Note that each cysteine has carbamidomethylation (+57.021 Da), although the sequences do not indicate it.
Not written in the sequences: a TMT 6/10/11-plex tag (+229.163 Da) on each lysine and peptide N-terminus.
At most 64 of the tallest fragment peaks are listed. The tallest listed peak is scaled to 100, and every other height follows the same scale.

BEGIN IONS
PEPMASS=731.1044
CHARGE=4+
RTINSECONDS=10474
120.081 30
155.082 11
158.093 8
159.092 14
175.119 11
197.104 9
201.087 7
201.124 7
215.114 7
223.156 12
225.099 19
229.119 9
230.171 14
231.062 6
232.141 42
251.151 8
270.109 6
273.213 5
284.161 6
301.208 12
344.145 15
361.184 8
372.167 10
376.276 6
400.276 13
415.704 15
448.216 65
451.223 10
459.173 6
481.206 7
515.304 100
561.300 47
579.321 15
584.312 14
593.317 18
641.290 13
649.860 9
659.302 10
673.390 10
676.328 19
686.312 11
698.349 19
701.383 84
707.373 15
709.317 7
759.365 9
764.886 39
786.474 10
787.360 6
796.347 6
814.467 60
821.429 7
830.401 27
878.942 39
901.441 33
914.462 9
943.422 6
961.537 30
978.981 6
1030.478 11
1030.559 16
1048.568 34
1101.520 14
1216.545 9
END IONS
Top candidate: AVDWIFSHIDDLDAEAAM[Oxidation]DISEGR
Confidence in the match: 0.99
Molecular formula: C124[13C]4H194N31[15N]O44S | Mass error: +4.5 ppm | Cleavages seen: 21 of 23 | Order taken from the database: A16-M18
What each peak is:
immonium F	120.081
y(1)-17	158.093
immonium W	159.092
y(1)	175.119
internal SH-28	197.104
internal AE	201.087
internal IS	201.124
y(2)-17	215.114
internal HI-28	223.156
internal SH	225.099
internal ID	229.119
intact tag	230.171
internal DD	231.062
y(2)	232.141
internal HI	251.151
a(1)	273.213
b(1)	301.208
internal IDD	344.145
y(3)	361.184
internal FSH	372.167
b(2)	400.276
y(4)	448.216
internal DDLD	459.173
internal HIDD	481.206
b(3)	515.304
y(5)	561.300
b(8)-18(2+)	584.312
b(8)(2+)	593.317
b(9)(2+)	649.860
y(6)-17	659.302
a(4)	673.390
y(6)	676.328
b(4)	701.383
b(10)(2+)	707.373
y(7)-64	759.365
b(11)(2+)	764.886
a(5)	786.474
b(5)	814.467
b(12)(2+)	821.429
y(8)-64	830.401
b(13)(2+)	878.942
y(9)-64	901.441
b(14)(2+)	914.462
b(6)	961.537
b(15)(2+)	978.981
y(10)-64	1030.478
b(7)-18	1030.559
b(7)	1048.568
y(11)-64	1101.520
y(12)-64	1216.545

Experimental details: The sample was taken from Homo sapiens. Peptides were produced with trypsin as the protease. Precursors were fragmented using HCD; instrument: Q Exactive.